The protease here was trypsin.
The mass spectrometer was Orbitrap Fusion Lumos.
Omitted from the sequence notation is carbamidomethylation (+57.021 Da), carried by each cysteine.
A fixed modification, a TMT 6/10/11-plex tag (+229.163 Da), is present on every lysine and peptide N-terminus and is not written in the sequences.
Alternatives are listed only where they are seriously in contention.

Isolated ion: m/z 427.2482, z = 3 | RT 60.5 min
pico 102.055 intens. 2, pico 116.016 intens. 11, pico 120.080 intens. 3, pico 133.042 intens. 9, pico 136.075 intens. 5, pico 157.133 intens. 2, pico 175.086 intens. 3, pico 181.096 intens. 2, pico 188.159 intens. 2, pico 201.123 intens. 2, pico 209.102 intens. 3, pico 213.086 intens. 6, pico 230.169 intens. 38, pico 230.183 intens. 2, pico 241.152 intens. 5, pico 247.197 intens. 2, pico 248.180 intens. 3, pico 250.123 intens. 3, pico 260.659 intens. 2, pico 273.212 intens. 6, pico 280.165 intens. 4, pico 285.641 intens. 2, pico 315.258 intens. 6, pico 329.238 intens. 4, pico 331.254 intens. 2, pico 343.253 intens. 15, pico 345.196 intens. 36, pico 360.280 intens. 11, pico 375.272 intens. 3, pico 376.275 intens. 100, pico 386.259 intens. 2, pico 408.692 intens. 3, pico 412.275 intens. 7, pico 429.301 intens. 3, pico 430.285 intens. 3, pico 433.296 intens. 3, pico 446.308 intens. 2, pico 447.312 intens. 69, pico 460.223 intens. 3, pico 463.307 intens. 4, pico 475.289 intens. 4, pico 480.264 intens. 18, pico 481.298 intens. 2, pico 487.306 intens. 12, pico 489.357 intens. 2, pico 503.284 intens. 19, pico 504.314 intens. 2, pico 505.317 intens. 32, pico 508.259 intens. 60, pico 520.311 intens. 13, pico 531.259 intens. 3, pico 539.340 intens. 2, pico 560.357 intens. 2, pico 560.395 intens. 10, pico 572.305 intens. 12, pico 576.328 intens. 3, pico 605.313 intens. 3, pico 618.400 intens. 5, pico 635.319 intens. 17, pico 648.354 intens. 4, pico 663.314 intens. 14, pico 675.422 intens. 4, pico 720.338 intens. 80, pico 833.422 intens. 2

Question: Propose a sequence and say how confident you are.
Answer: DYPDLAK, 0.99

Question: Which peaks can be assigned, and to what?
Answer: 136.075 -> immonium Y; 213.086 -> internal PD; 230.169 -> cleaved tag; 345.196 -> b_1; 376.275 -> y_1; 429.301 -> y_2-H2O; 430.285 -> y_2-NH3; 447.312 -> y_2; 480.264 -> a_2; 508.259 -> b_2; 560.395 -> y_3; 605.313 -> b_3; 675.422 -> y_4; 720.338 -> b_4; 833.422 -> b_5